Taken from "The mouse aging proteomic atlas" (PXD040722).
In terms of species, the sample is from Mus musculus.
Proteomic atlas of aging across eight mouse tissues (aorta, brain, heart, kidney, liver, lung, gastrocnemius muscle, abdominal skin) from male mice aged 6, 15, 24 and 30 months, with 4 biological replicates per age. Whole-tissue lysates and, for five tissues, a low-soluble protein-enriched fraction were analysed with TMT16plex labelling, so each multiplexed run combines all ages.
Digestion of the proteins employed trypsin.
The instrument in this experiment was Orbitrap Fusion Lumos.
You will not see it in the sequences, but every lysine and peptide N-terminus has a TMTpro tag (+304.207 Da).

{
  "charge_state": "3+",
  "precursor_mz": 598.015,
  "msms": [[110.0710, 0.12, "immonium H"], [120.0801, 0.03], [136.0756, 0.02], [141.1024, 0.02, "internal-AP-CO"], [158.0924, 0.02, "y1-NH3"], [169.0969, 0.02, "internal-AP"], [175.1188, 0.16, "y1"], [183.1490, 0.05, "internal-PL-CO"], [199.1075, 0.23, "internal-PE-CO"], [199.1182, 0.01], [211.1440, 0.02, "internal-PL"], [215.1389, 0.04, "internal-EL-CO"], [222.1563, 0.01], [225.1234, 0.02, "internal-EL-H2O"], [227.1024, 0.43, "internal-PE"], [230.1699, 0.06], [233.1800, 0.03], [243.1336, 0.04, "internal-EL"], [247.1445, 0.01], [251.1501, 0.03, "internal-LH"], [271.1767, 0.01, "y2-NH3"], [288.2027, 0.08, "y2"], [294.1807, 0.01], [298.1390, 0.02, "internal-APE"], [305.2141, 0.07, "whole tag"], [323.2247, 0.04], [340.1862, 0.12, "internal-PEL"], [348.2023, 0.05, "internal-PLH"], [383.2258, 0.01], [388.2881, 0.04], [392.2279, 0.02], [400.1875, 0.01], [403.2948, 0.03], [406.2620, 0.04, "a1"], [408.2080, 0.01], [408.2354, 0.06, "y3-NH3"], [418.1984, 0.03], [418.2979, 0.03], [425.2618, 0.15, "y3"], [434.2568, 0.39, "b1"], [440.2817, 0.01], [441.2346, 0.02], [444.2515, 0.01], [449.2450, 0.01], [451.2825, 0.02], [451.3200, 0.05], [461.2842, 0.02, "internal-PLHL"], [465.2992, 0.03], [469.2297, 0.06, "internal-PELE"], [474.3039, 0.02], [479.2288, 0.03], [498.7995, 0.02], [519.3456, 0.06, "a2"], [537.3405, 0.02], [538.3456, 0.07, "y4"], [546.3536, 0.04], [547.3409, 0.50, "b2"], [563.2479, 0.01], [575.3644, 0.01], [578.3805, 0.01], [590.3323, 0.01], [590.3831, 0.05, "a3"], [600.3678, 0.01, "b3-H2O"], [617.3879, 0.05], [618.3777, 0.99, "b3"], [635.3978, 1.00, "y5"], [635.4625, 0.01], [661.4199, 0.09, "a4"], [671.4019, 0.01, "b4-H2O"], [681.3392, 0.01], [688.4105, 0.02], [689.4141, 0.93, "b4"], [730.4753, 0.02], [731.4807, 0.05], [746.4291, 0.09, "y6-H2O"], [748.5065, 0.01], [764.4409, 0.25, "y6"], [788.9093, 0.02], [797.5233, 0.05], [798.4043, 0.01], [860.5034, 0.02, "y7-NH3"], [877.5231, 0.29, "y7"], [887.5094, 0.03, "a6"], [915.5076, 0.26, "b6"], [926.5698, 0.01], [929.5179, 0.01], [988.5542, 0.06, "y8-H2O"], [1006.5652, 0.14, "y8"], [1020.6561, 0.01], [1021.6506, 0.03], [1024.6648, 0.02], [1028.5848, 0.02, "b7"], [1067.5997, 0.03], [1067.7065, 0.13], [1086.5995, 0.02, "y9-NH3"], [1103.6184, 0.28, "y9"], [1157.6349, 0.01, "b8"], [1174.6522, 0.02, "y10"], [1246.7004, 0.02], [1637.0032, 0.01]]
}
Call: EIAAPELEPLHLR (99%)
Mods: only the fixed ones
Theoretical neutral mass: 1791.0215 Da
Intensity explained: 85%
Bond coverage: 12 of 12
Protein match: Titin (Ttn, A2ASS6)
Residues the ladder does not order: none